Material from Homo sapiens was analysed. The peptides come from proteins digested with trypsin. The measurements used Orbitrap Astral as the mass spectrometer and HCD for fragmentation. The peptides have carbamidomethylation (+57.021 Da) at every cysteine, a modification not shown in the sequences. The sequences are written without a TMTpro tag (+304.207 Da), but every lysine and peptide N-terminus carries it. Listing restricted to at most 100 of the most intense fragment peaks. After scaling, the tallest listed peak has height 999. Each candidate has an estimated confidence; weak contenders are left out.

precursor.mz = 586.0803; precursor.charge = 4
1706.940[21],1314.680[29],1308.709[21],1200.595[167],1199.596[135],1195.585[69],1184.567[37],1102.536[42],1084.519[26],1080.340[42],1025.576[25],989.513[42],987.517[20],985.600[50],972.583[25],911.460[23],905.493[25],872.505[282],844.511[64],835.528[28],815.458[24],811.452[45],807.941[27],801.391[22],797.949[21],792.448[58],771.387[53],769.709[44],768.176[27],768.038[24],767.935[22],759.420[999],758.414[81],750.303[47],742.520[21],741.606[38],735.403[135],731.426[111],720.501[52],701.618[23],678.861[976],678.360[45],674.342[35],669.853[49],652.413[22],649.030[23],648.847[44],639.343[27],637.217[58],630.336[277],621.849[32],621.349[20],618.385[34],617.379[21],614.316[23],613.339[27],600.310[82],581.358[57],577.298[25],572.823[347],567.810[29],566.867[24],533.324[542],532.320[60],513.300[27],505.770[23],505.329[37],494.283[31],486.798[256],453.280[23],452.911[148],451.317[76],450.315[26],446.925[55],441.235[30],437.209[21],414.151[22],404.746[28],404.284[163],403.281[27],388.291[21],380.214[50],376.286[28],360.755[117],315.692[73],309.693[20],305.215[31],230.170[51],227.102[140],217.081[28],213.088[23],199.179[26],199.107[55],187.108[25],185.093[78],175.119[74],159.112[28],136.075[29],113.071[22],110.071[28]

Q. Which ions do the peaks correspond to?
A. y1 +R = 175.119, y3 +LK = 720.501, y3^2 = 360.755, y4 +D = 835.528, y5 +H = 972.583, y5^2 = 486.798, y7^2 +GD = 572.823, y8^2 +D = 630.336, y9^2 +P = 678.861, y9^3 = 452.911, y10^2 +L = 735.403, b1 +V = 404.284, b2 +E = 533.324, b4 +PE = 759.420, b5 +I = 872.505, y9-18^2 = 669.853, a1 = 376.286, a2 = 505.329, a4 = 731.426, a5 = 844.511, internal PD-28 = 185.093, internal EP-28 = 199.107, internal PD = 213.088, internal EP = 227.102, internal PDGDHD = 637.217, immonium H = 110.071, cleaved tag = 305.215

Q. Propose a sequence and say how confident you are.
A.
- VEPEILPDGDHDLKR | confident

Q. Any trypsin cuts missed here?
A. Missed cleavage count: 1; located after K14.

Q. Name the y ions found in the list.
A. y1, y3, y4, y5, y7, y8, y9 and y10.